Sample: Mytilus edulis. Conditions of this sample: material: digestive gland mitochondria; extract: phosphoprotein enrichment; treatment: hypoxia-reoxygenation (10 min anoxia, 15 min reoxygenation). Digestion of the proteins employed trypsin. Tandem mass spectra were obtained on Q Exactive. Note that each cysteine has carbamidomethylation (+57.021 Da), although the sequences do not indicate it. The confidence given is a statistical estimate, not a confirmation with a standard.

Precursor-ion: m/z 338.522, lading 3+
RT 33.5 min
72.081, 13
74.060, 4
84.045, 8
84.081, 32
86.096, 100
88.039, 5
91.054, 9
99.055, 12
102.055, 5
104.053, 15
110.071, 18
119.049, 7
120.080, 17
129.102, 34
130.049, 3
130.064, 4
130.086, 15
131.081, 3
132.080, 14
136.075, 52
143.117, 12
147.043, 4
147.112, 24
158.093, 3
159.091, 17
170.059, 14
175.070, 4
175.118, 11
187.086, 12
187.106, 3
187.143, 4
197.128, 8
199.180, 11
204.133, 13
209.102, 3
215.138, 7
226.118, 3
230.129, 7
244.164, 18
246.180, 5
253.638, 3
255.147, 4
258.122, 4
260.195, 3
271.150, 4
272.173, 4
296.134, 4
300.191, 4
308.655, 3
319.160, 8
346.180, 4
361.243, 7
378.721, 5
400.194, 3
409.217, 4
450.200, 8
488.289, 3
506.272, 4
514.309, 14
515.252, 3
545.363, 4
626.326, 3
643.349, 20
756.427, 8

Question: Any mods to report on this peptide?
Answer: No modification to report.

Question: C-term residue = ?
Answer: Lysine (K)

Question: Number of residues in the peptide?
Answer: Length: 8 residues.

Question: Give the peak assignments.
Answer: y1 at 147.112, y1(2+) at 74.060, y2 at 244.164, y4 at 514.309, y5 at 643.349, y6 at 756.427, y6(2+) at 378.721, b2 at 258.122, y1-18 at 129.102, y1-17 at 130.086, y5-17 at 626.326, a2 at 230.129, int ENR at 400.194, imm. E-18 at 84.045, imm. K-17 at 84.081, imm. L/I at 86.096, imm. E at 102.055, imm. W at 159.091

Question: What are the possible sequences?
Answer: AWLENRPK (98%)

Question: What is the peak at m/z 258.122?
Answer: Ion: b2. m/z: 258.122. Corresponds to the first 2 residues (AW), charge 1+.

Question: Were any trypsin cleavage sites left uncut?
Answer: None present.